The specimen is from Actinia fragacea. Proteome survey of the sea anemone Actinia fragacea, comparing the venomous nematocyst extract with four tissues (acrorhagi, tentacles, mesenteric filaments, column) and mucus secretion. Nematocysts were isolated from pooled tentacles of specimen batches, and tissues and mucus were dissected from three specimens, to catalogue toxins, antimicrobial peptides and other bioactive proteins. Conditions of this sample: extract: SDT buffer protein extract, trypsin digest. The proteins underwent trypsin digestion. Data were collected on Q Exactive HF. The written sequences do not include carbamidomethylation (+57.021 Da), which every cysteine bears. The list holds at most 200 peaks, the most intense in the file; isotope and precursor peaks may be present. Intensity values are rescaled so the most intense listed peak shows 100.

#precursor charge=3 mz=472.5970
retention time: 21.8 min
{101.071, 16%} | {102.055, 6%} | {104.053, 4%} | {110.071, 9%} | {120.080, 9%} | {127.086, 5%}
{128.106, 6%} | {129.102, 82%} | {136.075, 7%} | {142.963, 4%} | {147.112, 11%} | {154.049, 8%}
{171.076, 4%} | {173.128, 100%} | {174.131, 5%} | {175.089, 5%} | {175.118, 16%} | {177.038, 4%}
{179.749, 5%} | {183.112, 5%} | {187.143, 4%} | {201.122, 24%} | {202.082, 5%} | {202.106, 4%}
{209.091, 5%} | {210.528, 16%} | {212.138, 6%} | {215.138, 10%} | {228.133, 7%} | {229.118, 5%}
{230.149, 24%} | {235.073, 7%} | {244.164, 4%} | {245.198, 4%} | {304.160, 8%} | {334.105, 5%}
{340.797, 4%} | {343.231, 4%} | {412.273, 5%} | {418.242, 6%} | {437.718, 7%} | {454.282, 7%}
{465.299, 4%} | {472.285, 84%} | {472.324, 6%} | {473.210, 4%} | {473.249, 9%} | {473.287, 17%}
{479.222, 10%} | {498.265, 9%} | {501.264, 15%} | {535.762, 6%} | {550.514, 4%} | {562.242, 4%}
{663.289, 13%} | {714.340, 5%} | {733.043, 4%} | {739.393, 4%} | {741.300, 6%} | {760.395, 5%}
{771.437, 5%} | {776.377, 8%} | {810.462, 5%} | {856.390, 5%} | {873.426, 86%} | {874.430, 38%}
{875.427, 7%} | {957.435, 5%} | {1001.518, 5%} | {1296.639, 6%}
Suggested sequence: TVITKPLTEEER, near certain, 99%
PTMs: none | Elemental formula: C61H106N16O22 | Protein: SAP domain-containing ribonucleoprotein-like (LOC116306151, A0A6P8IY28) | Location: 128-139 | Observed mass: 1414.769 Da | Residues whose order the peaks leave open: T1-V2, I3-T4
Fragment ions:
173.128 a2
873.426 y7
874.430 y7+i
230.149 internal-TK
201.122 b2
175.118 y1
501.264 y8^2
663.289 y5
215.138 internal-IT
304.160 y2
776.377 y6
875.427 y7+2i
212.138 internal-TK-H2O
102.055 imm E
183.112 b2-H2O
856.390 y7-NH3
174.131 a2+i
1001.518 y8
343.231 internal-ITK
187.143 internal-IT-CO
562.242 y4